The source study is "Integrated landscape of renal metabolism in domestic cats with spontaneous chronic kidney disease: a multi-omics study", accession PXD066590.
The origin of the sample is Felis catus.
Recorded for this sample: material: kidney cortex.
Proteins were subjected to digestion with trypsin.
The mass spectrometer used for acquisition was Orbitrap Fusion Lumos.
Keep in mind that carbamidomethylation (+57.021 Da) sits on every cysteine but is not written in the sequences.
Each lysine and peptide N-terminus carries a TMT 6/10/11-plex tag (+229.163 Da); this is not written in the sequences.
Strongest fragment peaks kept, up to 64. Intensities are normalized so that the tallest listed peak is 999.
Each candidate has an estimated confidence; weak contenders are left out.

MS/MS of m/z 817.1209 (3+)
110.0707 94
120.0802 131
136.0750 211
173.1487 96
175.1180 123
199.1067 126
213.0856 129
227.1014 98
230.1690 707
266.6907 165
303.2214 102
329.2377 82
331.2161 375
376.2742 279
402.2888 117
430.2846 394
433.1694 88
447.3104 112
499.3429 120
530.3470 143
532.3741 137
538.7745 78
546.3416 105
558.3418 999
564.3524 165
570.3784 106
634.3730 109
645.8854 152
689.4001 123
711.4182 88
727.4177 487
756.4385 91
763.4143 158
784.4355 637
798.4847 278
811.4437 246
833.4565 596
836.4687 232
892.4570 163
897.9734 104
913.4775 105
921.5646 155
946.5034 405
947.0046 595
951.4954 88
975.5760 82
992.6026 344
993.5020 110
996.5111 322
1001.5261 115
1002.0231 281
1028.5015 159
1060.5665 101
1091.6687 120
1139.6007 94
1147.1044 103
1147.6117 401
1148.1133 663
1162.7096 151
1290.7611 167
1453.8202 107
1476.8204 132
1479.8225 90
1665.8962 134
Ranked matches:
1. TVQPEPDYGAAVAFLEKR 99%
Mods: only the fixed ones
Chemical formula: C106[13C]8H179N25[15N]2O32
Calculated monoisotopic mass: 2448.3419 Da
Bonds covered: 13 of 17
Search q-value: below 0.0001
Neutral mass: 2448.341 Da
Residues the ladder does not order: P6-D7, G9-A10, F14-E16
Ion assignments:
* 120.0802 = imm(F)
* 136.0750 = imm(Y)
* 175.1180 = y1
* 199.1067 = internal PE-28
* 213.0856 = internal PD
* 227.1014 = internal PE
* 230.1690 = cleaved tag
* 266.6907 = y2^2
* 303.2214 = a1
* 331.2161 = b1
* 402.2888 = a2
* 430.2846 = b2
* 433.1694 = internal PDYG
* 530.3470 = a3
* 532.3741 = y2
* 546.3416 = y7^2
* 558.3418 = b3
* 645.8854 = y10^2
* 727.4177 = y11^2
* 756.4385 = a5
* 784.4355 = b5
* 811.4437 = prec-17^3
* 833.4565 = y13^2
* 897.9734 = y14^2
* 921.5646 = y5
* 946.5034 = y15^2
* 947.0046 = y15^2 13C
* 975.5760 = y6-17
* 992.6026 = y6
* 996.5111 = b7
* 1001.5261 = y16-18^2
* 1002.0231 = y16-17^2
* 1091.6687 = y7
* 1162.7096 = y8
* 1290.7611 = y10
* 1453.8202 = y11
* 1665.8962 = y13